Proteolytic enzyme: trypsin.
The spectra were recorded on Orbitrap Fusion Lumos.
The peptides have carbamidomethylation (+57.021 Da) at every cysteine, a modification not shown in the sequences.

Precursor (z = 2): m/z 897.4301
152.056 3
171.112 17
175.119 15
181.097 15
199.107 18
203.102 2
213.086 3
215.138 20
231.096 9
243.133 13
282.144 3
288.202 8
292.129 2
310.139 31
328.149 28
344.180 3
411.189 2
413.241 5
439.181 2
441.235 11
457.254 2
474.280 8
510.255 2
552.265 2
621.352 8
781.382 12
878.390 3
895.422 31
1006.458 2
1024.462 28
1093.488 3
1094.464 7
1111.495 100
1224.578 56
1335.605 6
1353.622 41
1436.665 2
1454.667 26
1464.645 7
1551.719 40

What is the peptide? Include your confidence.
IEPTELSENCFWLR (almost certain)

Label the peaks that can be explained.
175.119 -> y1, 288.202 -> y2, 474.280 -> y3, 621.352 -> y4, 781.382 -> y5, 895.422 -> y6, 1024.462 -> y7, 1111.495 -> y8, 1224.578 -> y9, 1353.622 -> y10, 1454.667 -> y11, 1551.719 -> y12, 243.133 -> b2, 441.235 -> b4, 457.254 -> y3-NH3, 878.390 -> y6-NH3, 1006.458 -> y7-H2O, 1093.488 -> y8-H2O, 1094.464 -> y8-NH3, 1335.605 -> y10-H2O, 1436.665 -> y11-H2O, 552.265 -> b5-H2O, 215.138 -> a2, 413.241 -> a4, 171.112 -> internal-PT-CO, 181.097 -> internal-PT-H2O, 199.107 -> internal-PT, 203.102 -> internal-TE-CO, 213.086 -> internal-TE-H2O, 231.096 -> internal-TE, 310.139 -> internal-EPT-H2O, 328.149 -> internal-EPT, 344.180 -> internal-TEL

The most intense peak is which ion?
The annotation at m/z 1111.495 is y8, which stands for the last 8 residues (SENCFWLR), charge 1+.

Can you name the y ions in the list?
y1, y2, y3, y4, y5, y6, y7, y8, y9, y10, y11 and y12.